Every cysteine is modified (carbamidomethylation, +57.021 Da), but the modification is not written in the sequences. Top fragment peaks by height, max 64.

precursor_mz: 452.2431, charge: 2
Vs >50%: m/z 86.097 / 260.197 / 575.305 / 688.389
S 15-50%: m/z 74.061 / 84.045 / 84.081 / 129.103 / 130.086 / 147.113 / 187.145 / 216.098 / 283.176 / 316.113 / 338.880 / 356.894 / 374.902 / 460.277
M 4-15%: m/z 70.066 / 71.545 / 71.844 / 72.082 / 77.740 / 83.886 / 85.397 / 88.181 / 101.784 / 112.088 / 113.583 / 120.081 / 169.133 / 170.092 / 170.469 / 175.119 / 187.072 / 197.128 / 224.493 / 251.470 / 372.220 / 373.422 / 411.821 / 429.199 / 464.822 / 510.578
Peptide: GGTLDAEIK
Estimated confidence: 98%
Could also be: none
Calculated mass: 902.4709 Da; Matched intensity: 63%; Bond coverage: 5 of 8; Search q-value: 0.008; Protein: CENP-V/GFA domain-containing protein (BJF96_g9300, A0A2J8DU20); Protein positions: 97-105; Taxon: Verticillium dahliae; Precursor neutral mass: 902.472 Da
Matched peaks: imm. T (74.061), imm. E-H2O (84.045), imm. K-NH3 (84.081), imm. L/I (86.097), y1-H2O (129.103), y1-NH3 (130.086), y1 (147.113), DA internal (187.072), b3 (216.098), y2 (260.197), DAE internal (316.113), LDAE internal (429.199), y4 (460.277), y5 (575.305), y6 (688.389)

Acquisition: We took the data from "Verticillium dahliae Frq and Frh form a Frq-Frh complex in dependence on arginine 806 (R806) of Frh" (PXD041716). Sampled organism(s): Verticillium dahliae JR2. Sample conditions: strain: JR2; material: mycelium; medium: simulated xylem medium; time: 2 days; extract: GFP pull-down eluate. Protease used: trypsin. Acquisition instrument: Q Exactive HF. Multiply charged fragments may be listed at their singly charged m/z, since the data were charge-deconvoluted.